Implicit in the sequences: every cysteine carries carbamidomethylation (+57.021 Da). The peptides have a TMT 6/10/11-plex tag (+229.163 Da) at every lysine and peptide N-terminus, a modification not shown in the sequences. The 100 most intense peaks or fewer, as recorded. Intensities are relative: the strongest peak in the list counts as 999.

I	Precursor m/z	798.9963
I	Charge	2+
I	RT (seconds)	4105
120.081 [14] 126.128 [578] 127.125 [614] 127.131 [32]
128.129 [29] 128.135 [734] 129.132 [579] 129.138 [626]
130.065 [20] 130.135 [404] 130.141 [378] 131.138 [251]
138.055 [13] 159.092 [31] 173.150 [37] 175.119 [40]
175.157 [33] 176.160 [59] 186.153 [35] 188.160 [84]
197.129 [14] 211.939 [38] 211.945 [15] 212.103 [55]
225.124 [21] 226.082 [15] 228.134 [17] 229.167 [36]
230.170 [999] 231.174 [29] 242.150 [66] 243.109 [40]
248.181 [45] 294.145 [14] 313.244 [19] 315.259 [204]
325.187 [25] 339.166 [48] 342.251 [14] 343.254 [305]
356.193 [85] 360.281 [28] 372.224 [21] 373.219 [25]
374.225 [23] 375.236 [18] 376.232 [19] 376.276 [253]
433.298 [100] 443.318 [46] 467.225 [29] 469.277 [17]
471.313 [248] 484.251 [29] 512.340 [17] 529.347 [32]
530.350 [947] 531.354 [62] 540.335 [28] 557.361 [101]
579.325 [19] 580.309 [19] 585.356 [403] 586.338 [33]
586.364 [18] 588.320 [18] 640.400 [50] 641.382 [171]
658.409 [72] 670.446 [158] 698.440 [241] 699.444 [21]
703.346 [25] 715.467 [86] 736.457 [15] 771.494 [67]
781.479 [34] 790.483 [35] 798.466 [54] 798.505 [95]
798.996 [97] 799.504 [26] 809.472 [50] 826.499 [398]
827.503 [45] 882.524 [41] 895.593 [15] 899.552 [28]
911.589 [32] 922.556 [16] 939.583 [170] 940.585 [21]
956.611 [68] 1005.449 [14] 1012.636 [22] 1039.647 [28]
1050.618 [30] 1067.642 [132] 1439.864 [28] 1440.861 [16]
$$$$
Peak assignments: 376.276 y1 +K, 433.298 y2 +G, 530.350 y3 +P, 658.409 y4 +Q, 771.494 y5 +L, 899.552 y6 +Q, 1012.636 y7 +L, 343.254 b1 +L, 471.313 b2 +Q, 585.356 b3 +N, 698.440 b4 +L, 826.499 b5 +Q, 939.583 b6 +L, 1067.642 b7 +Q, 512.340 y3-18, 640.400 y4-18, 641.382 y4-17, 882.524 y6-17, 809.472 b5-17, 922.556 b6-17, 1050.618 b7-17, 315.259 a1, 443.318 a2, 557.361 a3, 670.446 a4, 798.505 a5, 911.589 a6, 1039.647 a7, 790.483 precursor-17^2, 798.996 precursor^2, 228.134 internal NL, 242.150 internal LQ, 243.109 internal QN, 356.193 internal QNL, 469.277 internal NLQL, 484.251 internal QNLQ, 230.170 cleaved tag, 126.128 reporter, 127.125 reporter, 127.131 reporter, 128.129 reporter, 128.135 reporter, 129.132 reporter, 129.138 reporter, 130.135 reporter, 130.141 reporter, 131.138 reporter, 231.174 cleaved tag 13C, 531.354 y3 13C, 586.364 b3 13C, 699.444 b4 13C, 799.504 precursor^2 13C, 827.503 b5 13C, 940.585 b6 13C
Interpretation: LQNLQLQPGK
Confidence in the match: 0.99
Formula: C66[13C]8H127N17[15N]2O19 | Monoisotopic mass: 1595.9765 Da | Error: +1.0 ppm | Cleavages seen: 9 of 9 | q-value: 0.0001 | Taxon: Mus musculus | Stretches of unproven order: none

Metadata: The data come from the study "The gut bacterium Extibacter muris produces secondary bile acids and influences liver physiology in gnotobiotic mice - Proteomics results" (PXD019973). Sample species: Mus musculus. The sample: material: liver. Proteolysis was carried out with trypsin. The mass spectrometer used for acquisition was Q Exactive HF.